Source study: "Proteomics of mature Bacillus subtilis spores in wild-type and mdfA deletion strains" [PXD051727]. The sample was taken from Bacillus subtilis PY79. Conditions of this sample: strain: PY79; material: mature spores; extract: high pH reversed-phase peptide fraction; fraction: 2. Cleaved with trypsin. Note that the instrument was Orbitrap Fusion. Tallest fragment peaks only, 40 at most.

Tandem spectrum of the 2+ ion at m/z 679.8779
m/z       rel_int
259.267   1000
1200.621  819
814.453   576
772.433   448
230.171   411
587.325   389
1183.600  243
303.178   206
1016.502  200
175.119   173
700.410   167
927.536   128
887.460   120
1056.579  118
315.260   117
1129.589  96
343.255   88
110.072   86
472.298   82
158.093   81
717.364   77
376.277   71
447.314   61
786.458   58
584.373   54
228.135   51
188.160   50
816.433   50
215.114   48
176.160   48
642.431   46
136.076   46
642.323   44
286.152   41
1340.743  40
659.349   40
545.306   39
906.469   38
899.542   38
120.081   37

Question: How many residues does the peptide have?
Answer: Residues: 10.

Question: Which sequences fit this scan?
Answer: [+229.1629]-IEDLNIEAGR
Estimated confidence: almost certain

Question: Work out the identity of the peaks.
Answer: b5+ (814.453), y7+ (772.433), whole tag (230.171), b3+ (587.325), y3+ (303.178), y9+ (1016.502), y1+ (175.119), b4+ (700.410), b6+ (927.536), y8+ (887.460), b7+ (1056.579), a1+ (315.260), b1+ (343.255), b2+ (472.298), y1-NH3+ (158.093), a5+ (786.458), int LN (228.135), y2-NH3+ (215.114), y6-NH3+ (642.323), y3-NH3+ (286.152), y6+ (659.349), y5+ (545.306), a6+ (899.542)

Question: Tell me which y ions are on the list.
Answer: y1, y3, y5, y6, y7, y8 and y9.

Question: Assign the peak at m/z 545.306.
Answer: m/z 545.306 = y5+; the last 5 residues (IEAGR), charge 1+.

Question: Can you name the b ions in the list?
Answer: b1, b2, b3, b4, b5, b6 and b7.